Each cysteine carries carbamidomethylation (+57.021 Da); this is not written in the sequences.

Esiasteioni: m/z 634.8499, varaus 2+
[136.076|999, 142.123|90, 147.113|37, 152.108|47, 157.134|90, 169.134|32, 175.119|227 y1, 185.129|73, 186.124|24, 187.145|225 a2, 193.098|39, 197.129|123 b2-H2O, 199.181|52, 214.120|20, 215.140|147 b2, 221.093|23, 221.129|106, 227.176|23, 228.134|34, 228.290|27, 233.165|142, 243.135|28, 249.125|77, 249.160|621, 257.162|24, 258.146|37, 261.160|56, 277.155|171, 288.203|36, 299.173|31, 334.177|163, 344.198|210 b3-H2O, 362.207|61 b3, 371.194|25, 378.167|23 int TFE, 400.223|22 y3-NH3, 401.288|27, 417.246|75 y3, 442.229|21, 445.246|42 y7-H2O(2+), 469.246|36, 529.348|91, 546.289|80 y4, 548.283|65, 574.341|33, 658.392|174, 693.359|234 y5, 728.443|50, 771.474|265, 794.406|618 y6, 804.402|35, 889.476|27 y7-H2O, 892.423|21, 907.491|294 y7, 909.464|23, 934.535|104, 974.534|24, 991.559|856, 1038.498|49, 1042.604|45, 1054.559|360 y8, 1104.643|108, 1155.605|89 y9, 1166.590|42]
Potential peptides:
1. LTFLTFELER, probability 99%
Elemental formula: C60H93N13O17; Calculated monoisotopic mass: 1267.6812 Da; Mass error: +3.2 ppm; Intensity explained: 36%; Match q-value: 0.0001; Protein's organism: Bombyx mori; Neutral mass: 1267.685 Da; Order not fixed by the main ion series: L8-E9
Probable second peptide in the scan: YLGYLEQLLR, charge 2, m/z 634.36; its peaks: 277.155 is b2 | 288.203 is y2 | 334.177 is b3 | 401.288 is y3 | 529.348 is y4 | 658.392 is y5 | 771.474 is y6 | 934.535 is y7 | 991.559 is y8 | 1104.643 is y9

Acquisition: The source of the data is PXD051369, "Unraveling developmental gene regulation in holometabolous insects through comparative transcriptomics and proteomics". Biological source: Bombyx mori. The sample: material: whole animal; time: pupa, day 3 post-pupation; stage: pupa. Protease: trypsin. MS2 spectra: HCD, acquired on Orbitrap Exploris 480.